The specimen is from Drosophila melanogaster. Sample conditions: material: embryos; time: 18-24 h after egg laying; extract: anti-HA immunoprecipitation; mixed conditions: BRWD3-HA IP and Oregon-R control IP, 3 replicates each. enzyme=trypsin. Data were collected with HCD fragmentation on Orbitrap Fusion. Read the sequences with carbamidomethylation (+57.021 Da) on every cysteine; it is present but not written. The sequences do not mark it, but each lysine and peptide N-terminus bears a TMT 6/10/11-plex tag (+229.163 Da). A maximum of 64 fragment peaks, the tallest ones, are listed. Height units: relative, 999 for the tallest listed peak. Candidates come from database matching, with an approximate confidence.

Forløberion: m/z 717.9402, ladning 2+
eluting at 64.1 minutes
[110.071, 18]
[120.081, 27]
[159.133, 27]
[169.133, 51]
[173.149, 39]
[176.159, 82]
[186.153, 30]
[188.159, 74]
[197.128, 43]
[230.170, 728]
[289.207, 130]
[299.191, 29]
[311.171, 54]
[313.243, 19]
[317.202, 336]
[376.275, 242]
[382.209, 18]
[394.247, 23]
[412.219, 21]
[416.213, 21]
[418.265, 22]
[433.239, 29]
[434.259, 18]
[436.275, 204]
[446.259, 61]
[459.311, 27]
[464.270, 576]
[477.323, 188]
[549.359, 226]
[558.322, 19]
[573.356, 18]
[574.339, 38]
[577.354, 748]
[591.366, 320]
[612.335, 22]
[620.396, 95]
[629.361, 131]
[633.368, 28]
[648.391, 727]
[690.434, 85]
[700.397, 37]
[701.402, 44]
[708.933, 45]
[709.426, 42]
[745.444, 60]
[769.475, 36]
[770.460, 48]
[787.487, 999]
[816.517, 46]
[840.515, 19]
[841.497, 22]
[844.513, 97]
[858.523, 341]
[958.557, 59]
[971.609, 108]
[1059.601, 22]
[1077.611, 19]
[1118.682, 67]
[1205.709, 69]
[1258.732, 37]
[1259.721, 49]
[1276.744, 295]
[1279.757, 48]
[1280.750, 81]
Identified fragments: immonium F (120.081) | PV-CO internal (169.133) | PV internal (197.128) | tag ion (230.170) | a1+ (289.207) | PVN internal (311.171) | b1+ (317.202) | y1+ (376.275) | APVN internal (382.209) | y5++ (394.247) | PVNT internal (412.219) | a2+ (436.275) | b2-H2O+ (446.259) | y2-H2O+ (459.311) | b2+ (464.270) | y2+ (477.323) | a3+ (549.359) | y3-H2O+ (573.356) | y3-NH3+ (574.339) | b3+ (577.354) | y3+ (591.366) | a4+ (620.396) | b4+ (648.391) | y4+ (690.434) | parent-H2O++ (708.933) | parent-NH3++ (709.426) | b5+ (745.444) | y5-H2O+ (769.475) | y5-NH3+ (770.460) | y5+ (787.487) | a6+ (816.517) | y6-H2O+ (840.515) | y6-NH3+ (841.497) | b6+ (844.513) | y6+ (858.523) | b7+ (958.557) | y7+ (971.609) | b8+ (1059.601) | y8+ (1118.682)
Putative peptide: SFLAPVNTK [99%]
Formula: C61[13C]8H113N13[15N]2O17 | Precursor mass error: +0.7 ppm | Matched intensity: 84% | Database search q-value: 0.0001 | From protein: EG:8D8.1 protein (fs(1)N, O76904) | Protein positions: 1186-1194 | Residues whose order the peaks leave open: none